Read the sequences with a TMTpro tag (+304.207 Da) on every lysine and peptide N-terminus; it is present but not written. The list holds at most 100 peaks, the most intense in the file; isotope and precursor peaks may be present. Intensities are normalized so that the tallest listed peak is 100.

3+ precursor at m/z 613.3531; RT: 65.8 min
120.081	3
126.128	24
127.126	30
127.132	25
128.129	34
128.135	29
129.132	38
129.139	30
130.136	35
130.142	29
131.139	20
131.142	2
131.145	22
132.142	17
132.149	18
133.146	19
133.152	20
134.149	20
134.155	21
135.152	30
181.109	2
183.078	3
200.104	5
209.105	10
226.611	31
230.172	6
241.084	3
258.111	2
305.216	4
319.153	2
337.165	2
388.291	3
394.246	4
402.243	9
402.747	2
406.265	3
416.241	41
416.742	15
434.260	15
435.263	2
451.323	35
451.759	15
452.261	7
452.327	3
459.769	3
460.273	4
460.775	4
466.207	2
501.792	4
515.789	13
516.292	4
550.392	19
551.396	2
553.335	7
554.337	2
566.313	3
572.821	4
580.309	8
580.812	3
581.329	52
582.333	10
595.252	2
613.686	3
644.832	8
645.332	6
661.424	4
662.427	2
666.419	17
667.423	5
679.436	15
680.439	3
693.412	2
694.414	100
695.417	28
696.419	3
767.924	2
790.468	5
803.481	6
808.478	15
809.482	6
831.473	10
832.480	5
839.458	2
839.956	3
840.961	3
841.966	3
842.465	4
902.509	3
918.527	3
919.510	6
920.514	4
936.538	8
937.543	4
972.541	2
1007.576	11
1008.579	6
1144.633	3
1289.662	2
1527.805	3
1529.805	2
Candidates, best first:
- EFLHAQEEVK - 99%
Mods: only the fixed ones
Molecular formula: C71[13C]14H134N16[15N]4O24
Precursor error: +7.8 ppm
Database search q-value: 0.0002
Source protein: 26S proteasome regulatory subunit 6B (Psmc4, P54775)
Order not shown by the fragments: none
Matched peaks:
- imm F, 120.081
- reporter, 126.128
- reporter, 127.126
- reporter, 127.132
- reporter, 128.129
- reporter, 128.135
- reporter, 129.132
- reporter, 129.139
- reporter, 130.136
- reporter, 130.142
- reporter, 131.139
- reporter, 131.142
- reporter, 131.145
- reporter, 132.142
- reporter, 132.149
- reporter, 133.146
- reporter, 133.152
- reporter, 134.149
- reporter, 134.155
- reporter, 135.152
- internal HA-CO, 181.109
- internal AQ, 200.104
- internal HA, 209.105
- internal QE, 258.111
- cleaved tag, 305.216
- internal HAQ, 337.165
- a1+, 406.265
- b4++, 416.241
- b4++ isotope, 416.742
- b1+, 434.260
- b1+ isotope, 435.263
- y1+, 451.323
- b5++, 451.759
- b5++ isotope, 452.261
- y1+ isotope, 452.327
- y5-H2O++, 459.769
- internal HAQE, 466.207
- b6++, 515.789
- b6++ isotope, 516.292
- y2+, 550.392
- y2+ isotope, 551.396
- a2+, 553.335
- a2+ isotope, 554.337
- y7++, 572.821
- b7++, 580.309
- b7++ isotope, 580.812
- b2+, 581.329
- b2+ isotope, 582.333
- b8++, 644.832
- b8++ isotope, 645.332
- y3-H2O+, 661.424
- y3-H2O+ isotope, 662.427
- a3+, 666.419
- a3+ isotope, 667.423
- y3+, 679.436
- y3+ isotope, 680.439
- b3+, 694.414
- b3+ isotope, 695.417
- b3+ 2nd isotope, 696.419
- y4-H2O+, 790.468
- a4+, 803.481
- y4+, 808.478
- y4+ isotope, 809.482
- b4+, 831.473
- b4+ isotope, 832.480
- b5+, 902.509
- y5-H2O+, 918.527
- y5-NH3+, 919.510
- y5-NH3+ isotope, 920.514
- y5+, 936.538
- y5+ isotope, 937.543
- y6+, 1007.576
- y6+ isotope, 1008.579
- y7+, 1144.633

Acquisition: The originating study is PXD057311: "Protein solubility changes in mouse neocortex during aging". The sample derives from Mus musculus. Recorded for this sample: run type: fraction series; material: neocortex; fraction: basic pH fraction 64. The digestion used trypsin. Spectra were acquired by HCD fragmentation; the instrument was Orbitrap Exploris 480.